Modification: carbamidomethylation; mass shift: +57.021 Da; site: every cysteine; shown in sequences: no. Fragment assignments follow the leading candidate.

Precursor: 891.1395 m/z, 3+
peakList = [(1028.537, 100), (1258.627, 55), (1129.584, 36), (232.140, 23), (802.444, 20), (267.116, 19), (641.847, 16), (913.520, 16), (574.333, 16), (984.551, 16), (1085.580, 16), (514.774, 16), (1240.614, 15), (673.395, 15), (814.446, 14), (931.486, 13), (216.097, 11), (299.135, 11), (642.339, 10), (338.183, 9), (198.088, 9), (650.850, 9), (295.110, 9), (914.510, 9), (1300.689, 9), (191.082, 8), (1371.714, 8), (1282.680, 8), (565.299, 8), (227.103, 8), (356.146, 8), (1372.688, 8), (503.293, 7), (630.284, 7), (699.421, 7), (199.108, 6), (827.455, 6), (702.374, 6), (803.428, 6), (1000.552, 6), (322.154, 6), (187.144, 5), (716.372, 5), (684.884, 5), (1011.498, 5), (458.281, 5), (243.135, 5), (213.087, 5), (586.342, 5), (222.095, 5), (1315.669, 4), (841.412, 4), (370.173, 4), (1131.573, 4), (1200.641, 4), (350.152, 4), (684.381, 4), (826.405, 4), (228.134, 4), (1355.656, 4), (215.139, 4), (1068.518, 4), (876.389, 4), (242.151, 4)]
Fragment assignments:
503.293: y4
574.333: y5
673.395: y6
802.444: y7
931.486: y8
1028.537: y9
514.774: y9 2+
1129.584: y10
565.299: y10 2+
1258.627: y11
1371.714: y12
458.281: b4
586.342: b6
699.421: b7
814.446: b8
913.520: b9
984.551: b10
1300.689: b13
650.850: b13 2+
1011.498: y9-NH3
1240.614: y11-H2O
1282.680: b13-H2O
641.847: b13-H2O 2+
642.339: b13-NH3 2+
187.144: int(TI-CO)
198.088: int(TN-H2O)
199.108: int(TP)
215.139: int(TI)
216.097: int(TN)
227.103: int(PE)
228.134: int(VGA)
242.151: int(GAI)
243.135: int(IE)
356.146: int(PEE)
Peptide matches:
1. KVMVGAIDVATNTIETPEEVANTLR [secure]
Modified residues: none
Error: +2.6 ppm
Matched intensity: 70%
Observed mass: 2670.397 Da
Residues whose order the peaks leave open: K1-V4, G5-A6, T11-T13, N22-R25

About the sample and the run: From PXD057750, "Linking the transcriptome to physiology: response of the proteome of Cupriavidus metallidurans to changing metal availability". The sample is from Cupriavidus metallidurans CH34. Recorded for this sample: medium: Tris-buffered mineral salt medium with sodium gluconate. The enzyme used for digestion was trypsin. Which instrument and fragmentation? Orbitrap Exploris 480 and HCD.